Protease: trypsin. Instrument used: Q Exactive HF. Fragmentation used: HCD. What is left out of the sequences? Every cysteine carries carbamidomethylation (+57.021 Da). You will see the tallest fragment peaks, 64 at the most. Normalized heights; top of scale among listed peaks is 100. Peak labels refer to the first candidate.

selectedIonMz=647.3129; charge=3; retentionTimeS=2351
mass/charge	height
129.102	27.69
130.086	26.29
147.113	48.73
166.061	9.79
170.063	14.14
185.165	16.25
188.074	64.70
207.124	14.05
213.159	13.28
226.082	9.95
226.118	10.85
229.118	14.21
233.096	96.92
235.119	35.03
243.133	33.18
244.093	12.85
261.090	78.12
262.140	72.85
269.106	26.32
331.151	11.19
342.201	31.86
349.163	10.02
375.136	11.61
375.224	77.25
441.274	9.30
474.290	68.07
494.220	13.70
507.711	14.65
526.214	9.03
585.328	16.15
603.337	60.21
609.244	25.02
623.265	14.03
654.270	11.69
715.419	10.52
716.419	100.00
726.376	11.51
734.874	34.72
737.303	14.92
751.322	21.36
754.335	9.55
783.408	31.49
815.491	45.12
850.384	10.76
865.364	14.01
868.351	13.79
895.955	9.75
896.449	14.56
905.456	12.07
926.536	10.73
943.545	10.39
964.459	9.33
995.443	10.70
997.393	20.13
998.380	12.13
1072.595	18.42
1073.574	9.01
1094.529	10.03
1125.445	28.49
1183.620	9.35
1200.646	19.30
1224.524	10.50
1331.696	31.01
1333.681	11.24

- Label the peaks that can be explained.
  147.113 is y1 +K, 262.140 is y2 +D, 375.224 is y3 +L, 474.290 is y4 +V, 603.337 is y5 +E, 716.419 is y6 +L, 815.491 is y7 +V, 943.545 is y8 +Q, 1072.595 is y9 +E, 1200.646 is y10 +Q, 1331.696 is y11 +M, 734.874 is y12(2+) +H, 783.408 is y13(2+) +P, 261.090 is b2 +ME, 375.136 is b3 +N, 609.244 is b5 +PH, 868.351 is b7 +MQ, 997.393 is b8 +E, 1125.445 is b9 +Q, 1224.524 is b10 +V, 129.102 is y1-H2O, 130.086 is y1-NH3, 585.328 is y5-H2O, 926.536 is y8-NH3, 1183.620 is y10-NH3, 726.376 is y12-NH3(2+), 895.955 is y15-H2O(2+), 896.449 is y15-NH3(2+), 233.096 is a2, 185.165 is int. VL-CO, 207.124 is int. PH-CO, 213.159 is int. VL, 226.082 is int. EN-H2O, 229.118 is int. EV, 235.119 is int. PH, 243.133 is int. LE, 244.093 is int. EN, 269.106 is int. HM, 342.201 is int. VLE, 349.163 is int. NPH, 441.274 is int. VLEV, 494.220 is int. PHMQ, 623.265 is int. PHMQE, 751.322 is int. PHMQEQ

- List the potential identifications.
  1) MENPHMQEQVLEVLDK: 0.99

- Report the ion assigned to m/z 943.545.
  Identity of m/z 943.545: y8 - the last 8 residues (QVLEVLDK), charge 1+.